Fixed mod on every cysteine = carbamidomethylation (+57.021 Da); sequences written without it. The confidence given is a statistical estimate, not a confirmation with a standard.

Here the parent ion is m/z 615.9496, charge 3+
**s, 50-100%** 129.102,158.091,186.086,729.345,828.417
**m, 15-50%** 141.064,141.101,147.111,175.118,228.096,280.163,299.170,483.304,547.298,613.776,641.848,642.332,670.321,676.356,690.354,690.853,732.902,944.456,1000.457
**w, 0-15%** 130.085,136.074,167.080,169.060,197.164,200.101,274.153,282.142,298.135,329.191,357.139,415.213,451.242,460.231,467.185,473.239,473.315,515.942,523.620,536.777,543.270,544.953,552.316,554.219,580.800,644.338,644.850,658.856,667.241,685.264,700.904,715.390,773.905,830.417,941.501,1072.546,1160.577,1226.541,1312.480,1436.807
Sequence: NALS[Phospho]PLKDNVS[Phospho]PM[Oxidation]KR
Confidence: confident
Formula: C71H126N22O29P2S
Theoretical neutral mass: 1844.8257 Da
Precursor mass error: +0.7 ppm
Matched intensity: 31%
Bonds covered: 4 of 14
Precursor neutral mass: 1844.827 Da
Ions assigned:
158.091: a2
186.086: b2
175.118: y1
641.848: y11-H3PO4++
547.298: y4
944.456: y8-H3PO4
299.170: b3
483.304: y4-CH4SO
536.777: y9-H3PO4++
274.153: y4++
415.213: y7-H3PO4++
169.060: b2-NH3
715.390: y6-H3PO4
1072.546: y9-H3PO4
282.142: b3-NH3

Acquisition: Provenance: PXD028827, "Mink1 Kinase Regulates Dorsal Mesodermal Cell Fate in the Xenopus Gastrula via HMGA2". Sample: Xenopus tropicalis. Sample conditions: material: whole embryo lysate, soluble fraction; genotype: mink1 crispant; treatment: Cas9 with mink1 sgRNA injection; time: stage 10. The mass spectrometer was LTQ Orbitrap Elite.